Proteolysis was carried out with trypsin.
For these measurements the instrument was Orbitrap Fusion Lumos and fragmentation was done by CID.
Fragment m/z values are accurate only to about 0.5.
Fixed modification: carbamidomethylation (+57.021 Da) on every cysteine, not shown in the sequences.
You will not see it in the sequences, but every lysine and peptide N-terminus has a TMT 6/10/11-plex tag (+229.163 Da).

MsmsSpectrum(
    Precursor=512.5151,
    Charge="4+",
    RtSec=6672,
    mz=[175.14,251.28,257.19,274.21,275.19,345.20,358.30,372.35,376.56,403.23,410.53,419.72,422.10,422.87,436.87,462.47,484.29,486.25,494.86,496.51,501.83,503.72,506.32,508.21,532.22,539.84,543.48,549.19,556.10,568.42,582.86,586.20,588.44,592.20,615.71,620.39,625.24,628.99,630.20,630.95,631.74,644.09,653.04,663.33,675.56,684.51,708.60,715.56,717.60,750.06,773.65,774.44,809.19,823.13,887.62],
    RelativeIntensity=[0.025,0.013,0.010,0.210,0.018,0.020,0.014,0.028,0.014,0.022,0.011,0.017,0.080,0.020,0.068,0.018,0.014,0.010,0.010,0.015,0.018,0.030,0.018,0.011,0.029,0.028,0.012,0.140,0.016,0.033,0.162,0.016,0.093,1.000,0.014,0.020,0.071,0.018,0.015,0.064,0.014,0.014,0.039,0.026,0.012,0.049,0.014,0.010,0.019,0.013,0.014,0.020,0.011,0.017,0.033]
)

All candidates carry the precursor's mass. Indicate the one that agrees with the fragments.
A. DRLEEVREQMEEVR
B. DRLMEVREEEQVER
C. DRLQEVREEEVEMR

A fits best. Counting the matched b and y ions gives 25 for A, 12 for B and 14 for C.

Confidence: near certain
Marked peaks: 175.14 is y1, 274.21 is y2, 403.23 is y3, 532.22 is y4, 663.33 is y5, 588.44 is y9++, 653.04 is y10++, 568.42 is y13+++, 345.20 is b1, 372.35 is b4++, 436.87 is b5++, 549.19 is b11+++, 887.62 is b12++, 592.20 is b12+++